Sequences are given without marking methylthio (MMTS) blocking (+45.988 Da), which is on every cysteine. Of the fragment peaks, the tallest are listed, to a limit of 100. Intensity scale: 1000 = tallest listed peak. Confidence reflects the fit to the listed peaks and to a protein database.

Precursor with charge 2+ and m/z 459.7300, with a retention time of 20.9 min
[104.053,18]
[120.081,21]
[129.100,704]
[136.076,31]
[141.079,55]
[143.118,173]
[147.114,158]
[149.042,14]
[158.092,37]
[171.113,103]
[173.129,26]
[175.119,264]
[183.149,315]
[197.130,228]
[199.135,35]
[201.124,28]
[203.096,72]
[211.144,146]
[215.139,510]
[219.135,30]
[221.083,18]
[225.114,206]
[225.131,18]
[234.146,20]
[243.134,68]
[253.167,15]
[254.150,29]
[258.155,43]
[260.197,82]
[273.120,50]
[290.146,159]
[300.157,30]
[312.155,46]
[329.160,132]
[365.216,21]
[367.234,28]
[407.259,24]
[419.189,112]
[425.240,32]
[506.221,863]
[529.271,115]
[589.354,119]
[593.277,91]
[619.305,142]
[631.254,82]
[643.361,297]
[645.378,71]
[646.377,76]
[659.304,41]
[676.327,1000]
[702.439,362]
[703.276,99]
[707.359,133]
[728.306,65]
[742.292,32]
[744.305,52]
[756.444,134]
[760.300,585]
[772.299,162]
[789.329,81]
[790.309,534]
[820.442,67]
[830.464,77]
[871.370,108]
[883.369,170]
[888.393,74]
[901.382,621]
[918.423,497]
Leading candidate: ELGLSEDR
Posterior probability: 99%
Also possible: none
Monoisotopic mass: 917.4454 Da; Mass error: +0.0 ppm; Explained intensity: 30%; Bond coverage: 6 of 7; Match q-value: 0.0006
Fragment ions: 158.092 y1-NH3, 175.119 y1, 215.139 a2, 243.134 b2, 273.120 y2-NH3, 290.146 y2, 300.157 b3, 419.189 y3, 506.221 y4, 619.305 y5, 659.304 y6-NH3, 676.327 y6

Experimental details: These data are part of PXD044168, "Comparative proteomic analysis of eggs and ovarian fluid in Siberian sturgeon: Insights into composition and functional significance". Sample from Acipenser baerii. Comparative proteomic study of eggs and ovarian fluid collected from the same five hormonally stimulated Siberian sturgeon females in the spawning season. The aim was to characterise the protein composition of both materials and identify differentially abundant proteins and their functions. Enzyme used for proteolysis: trypsin. The mass spectrometer used for acquisition was Orbitrap Exploris 480.